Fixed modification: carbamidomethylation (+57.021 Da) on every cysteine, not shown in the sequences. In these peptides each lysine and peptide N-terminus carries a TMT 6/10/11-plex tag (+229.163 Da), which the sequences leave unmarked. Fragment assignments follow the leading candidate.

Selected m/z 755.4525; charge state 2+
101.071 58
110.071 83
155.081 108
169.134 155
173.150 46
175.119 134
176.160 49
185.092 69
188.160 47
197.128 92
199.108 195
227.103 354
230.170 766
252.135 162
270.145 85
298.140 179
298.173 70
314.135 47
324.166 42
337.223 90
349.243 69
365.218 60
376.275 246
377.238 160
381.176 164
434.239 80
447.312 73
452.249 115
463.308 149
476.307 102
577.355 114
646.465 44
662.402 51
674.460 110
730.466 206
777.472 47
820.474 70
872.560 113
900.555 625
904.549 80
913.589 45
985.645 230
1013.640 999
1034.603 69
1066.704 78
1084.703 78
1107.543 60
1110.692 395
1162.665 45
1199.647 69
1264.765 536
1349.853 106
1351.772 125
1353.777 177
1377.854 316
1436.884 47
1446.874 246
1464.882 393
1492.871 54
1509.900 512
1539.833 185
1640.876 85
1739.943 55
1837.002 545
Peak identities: [(376.275, "y_1 +K"), (447.312, "y_2 +A"), (662.402, "y_4 +TN"), (820.474, "y_6 +SA"), (1034.603, "y_8 +TL"), (377.238, "b_1 +F"), (476.307, "b_2 +V"), (577.355, "b_3 +T"), (777.472, "b_5 +LS"), (349.243, "a_1"), (1509.900, "precursor"), (230.170, "whole tag")]
Likeliest peptide: FVTLSATNAK (prob. 90%)
Precursor mass error: -4.2 ppm
Intensity explained: 21%
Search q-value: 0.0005
Taxon: Homo sapiens
Precursor neutral mass: 1508.890 Da
Stretches of unproven order: T7-N8

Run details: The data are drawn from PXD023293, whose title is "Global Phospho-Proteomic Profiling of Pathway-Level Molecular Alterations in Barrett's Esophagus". In terms of species, the sample is from Homo sapiens. Recorded for this sample: material: esophageal biopsy; multiplexed: Barrett's esophagus, paired adjacent normal and non-Barrett's control biopsies. Proteolytic enzyme: trypsin. Run on Q Exactive HF-X. Multiply charged fragments may be listed at their singly charged m/z, since the data were charge-deconvoluted.